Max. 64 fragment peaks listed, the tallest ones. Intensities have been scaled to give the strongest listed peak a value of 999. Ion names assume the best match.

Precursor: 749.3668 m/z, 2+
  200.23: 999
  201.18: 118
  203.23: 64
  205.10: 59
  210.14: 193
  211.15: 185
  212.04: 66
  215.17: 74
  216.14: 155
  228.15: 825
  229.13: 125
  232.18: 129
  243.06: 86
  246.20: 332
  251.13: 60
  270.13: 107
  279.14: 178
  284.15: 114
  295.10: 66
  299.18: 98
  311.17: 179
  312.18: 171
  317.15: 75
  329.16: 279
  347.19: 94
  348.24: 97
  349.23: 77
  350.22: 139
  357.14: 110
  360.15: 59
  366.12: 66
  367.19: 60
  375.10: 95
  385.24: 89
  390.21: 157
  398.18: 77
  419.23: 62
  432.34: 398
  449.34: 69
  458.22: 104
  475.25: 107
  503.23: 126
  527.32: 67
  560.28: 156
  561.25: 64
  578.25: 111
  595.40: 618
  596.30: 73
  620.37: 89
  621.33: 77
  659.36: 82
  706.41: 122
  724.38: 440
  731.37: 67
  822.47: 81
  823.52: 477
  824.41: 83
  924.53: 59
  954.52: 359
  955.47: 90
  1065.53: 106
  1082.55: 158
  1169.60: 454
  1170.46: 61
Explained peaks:
246.20: y2
432.34: y4
595.40: y5
724.38: y6
823.52: y7
954.52: y8
1082.55: y9
1169.60: y10
228.15: b2
329.16: b3
578.25: y5-NH3
706.41: y6-H2O
1065.53: y9-NH3
210.14: b2-H2O
311.17: b3-H2O
398.18: b4-H2O
527.32: b5-NH3
200.23: a2
596.30: y5 13C
824.41: y7 13C
955.47: y8 13C
1170.46: y10 13C
Best hit: NLTSQMVEYGQ(+0.98)VK, probability 98%
Mods: deamidation on Q11
Calculated monoisotopic mass: 1496.7181 Da
Mass error: +0.6 ppm
Backbone bonds with an ion: 9 of 12
Neutral mass: 1496.719 Da
Stretches of unproven order: N1-L2, G10-Q11, V12-K13

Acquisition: Digestion was done with trypsin. The spectra were recorded with HCD fragmentation. Fragments were measured at unit resolution, so match them within 0.5 m/z.